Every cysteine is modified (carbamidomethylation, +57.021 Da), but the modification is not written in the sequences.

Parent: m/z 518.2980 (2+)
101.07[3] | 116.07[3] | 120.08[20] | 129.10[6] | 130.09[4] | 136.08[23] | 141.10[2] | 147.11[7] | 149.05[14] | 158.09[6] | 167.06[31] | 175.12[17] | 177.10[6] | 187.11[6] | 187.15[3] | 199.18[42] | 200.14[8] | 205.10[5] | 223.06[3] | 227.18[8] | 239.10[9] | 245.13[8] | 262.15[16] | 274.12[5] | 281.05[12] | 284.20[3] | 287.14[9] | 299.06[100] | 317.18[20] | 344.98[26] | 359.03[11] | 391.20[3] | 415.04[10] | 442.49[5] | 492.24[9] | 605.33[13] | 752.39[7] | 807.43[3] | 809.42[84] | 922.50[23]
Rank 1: ILGFLTESR, 0.99
Modifications: none
Chemical formula: C47H78N12O14
Mass error: +5.2 ppm
Bonds covered: 7 of 8
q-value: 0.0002
Measured neutral mass: 1034.581 Da
Marked peaks: imm(F) at 120.08 | y1-NH3+ at 158.09 | y1+ at 175.12 | int GF-CO at 177.10 | a2+ at 199.18 | int GF at 205.10 | b2+ at 227.18 | y2-NH3+ at 245.13 | y2+ at 262.15 | b3+ at 284.20 | y4+ at 492.24 | y5+ at 605.33 | y6+ at 752.39 | y7+ at 809.42 | y8+ at 922.50

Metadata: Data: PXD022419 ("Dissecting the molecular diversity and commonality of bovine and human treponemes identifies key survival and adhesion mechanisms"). The sample: organism: Treponema sp. T19; material: cell pellet. The peptides result from digestion with trypsin. Spectra from Q Exactive.